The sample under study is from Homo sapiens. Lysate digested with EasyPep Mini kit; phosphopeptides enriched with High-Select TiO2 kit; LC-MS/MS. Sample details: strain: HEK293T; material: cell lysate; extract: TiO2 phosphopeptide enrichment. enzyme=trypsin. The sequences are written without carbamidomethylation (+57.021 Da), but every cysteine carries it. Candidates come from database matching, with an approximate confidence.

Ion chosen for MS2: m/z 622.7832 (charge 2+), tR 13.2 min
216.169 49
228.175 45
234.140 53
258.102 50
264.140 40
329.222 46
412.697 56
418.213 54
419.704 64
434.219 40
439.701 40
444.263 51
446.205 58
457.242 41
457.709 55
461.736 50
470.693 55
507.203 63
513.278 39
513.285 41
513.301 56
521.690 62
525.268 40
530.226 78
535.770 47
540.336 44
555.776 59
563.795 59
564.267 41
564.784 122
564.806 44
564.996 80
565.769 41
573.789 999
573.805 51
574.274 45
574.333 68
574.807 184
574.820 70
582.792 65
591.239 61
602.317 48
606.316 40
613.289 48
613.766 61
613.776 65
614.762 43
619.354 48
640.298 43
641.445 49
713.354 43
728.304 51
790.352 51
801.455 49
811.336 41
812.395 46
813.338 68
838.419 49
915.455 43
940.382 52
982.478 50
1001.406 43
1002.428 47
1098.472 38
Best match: SRLSS[Phospho]AEEASK (more likely than not, 70%) / SRLS[Phospho]SAEEASK (less likely, 20%) / S[Phospho]RLSSAEEASK (less likely, 10%)
Too few site-determining ions to place the modification firmly.
Protein match: Protein FRA10AC1 (FRA10AC1, Q70Z53) | Location: 248-258 | Taxon: Homo sapiens | Precursor neutral mass: 1243.552 Da
Fragment annotation (top candidate):
* 234.140 = y2+
* 434.219 = y4+
* 1001.406 = y9+
* 444.263 = b4+
* 811.336 = b7+
* 940.382 = b8+
* 470.693 = b8++
* 790.352 = y8-H3PO4+
* 513.278 = b5-H3PO4+
* 713.354 = b7-H3PO4+
* 573.789 = precursor-H3PO4++
* 613.776 = precursor-H2O++